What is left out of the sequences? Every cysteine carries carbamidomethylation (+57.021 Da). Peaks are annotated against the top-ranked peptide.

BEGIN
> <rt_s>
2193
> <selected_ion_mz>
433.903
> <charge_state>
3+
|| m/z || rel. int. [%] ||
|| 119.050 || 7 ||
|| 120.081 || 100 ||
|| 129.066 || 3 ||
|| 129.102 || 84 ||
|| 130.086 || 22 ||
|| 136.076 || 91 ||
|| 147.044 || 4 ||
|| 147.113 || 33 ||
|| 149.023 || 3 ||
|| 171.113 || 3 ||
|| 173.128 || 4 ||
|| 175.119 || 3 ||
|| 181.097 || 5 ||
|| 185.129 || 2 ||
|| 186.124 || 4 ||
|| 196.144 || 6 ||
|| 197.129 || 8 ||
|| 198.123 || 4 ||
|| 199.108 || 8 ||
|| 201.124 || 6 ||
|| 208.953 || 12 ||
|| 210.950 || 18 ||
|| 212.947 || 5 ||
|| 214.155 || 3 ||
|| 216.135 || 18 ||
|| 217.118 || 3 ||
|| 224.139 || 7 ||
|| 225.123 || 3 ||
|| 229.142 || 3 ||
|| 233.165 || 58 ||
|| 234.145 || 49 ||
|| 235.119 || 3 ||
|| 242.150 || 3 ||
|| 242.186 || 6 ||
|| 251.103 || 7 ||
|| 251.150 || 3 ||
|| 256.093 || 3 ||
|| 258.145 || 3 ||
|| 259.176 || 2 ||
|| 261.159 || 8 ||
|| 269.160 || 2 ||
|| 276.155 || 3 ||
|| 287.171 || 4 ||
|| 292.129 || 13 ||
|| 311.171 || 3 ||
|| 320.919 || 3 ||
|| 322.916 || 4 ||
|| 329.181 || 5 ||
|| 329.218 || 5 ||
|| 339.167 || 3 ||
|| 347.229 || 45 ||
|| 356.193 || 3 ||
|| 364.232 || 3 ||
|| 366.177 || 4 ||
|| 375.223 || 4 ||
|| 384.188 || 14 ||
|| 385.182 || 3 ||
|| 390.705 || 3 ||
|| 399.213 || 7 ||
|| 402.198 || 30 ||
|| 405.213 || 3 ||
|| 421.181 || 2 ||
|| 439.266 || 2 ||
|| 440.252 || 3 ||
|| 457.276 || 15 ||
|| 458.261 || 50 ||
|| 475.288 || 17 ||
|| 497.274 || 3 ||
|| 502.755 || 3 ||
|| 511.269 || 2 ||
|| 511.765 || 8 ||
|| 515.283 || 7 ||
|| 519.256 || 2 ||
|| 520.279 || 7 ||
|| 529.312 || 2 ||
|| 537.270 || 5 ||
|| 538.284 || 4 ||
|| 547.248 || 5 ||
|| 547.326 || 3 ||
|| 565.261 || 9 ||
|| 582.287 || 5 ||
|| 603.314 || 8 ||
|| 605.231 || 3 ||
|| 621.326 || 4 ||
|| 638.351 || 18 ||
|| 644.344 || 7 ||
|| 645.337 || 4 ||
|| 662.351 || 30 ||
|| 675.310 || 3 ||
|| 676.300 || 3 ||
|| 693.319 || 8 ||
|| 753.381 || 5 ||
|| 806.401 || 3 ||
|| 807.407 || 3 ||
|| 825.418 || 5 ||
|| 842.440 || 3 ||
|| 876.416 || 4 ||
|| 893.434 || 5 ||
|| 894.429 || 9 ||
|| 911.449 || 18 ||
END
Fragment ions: 147.11: y1 +K; 234.15: y2 +S; 347.23: y3 +L; 475.29: y4 +Q; 638.35: y5 +Y; 753.38: y6 +D; 911.45: y8 +GT; 520.28: y9^2 +K; 261.16: b2 +FI; 547.33: b5 +KGT; 662.35: b6 +D; 825.42: b7 +Y; 129.10: y1-18; 130.09: y1-17; 216.14: y2-18; 217.12: y2-17; 329.22: y3-18; 457.28: y4-18; 458.26: y4-17; 229.14: y4-18^2; 621.33: y5-17; 893.43: y8-18; 894.43: y8-17; 511.27: y9-18^2; 511.77: y9-17^2; 186.12: b3-18^2; 529.31: b5-18; 644.34: b6-18; 807.41: b7-18; 233.17: a2; 173.13: internal LS-28; 201.12: internal LS; 214.16: internal QL-28; 242.15: internal QL; 242.19: internal IK; 269.16: internal KGT-18; 287.17: internal KGT; 292.13: internal YQ; 311.17: internal QLS-18; 329.18: internal QLS; 402.20: internal KGTD; 405.21: internal YQL; 120.08: imm(F); 136.08: imm(Y)
Sequence: FIKGTDYQLSK
Confidence: secure
PTMs: none
Elemental formula: C60H94N14O18
Calculated mass: 1298.6871 Da
Bonds covered: 8 of 10
Source protein: Tyrosine--tRNA ligase, cytoplasmic (YARS1, P54577)
Neutral mass: 1298.687 Da
Residues the ladder does not order: F1-I2, G4-T5

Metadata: The sample comes from Homo sapiens. Protease: trypsin. Fragmentation was carried out by HCD.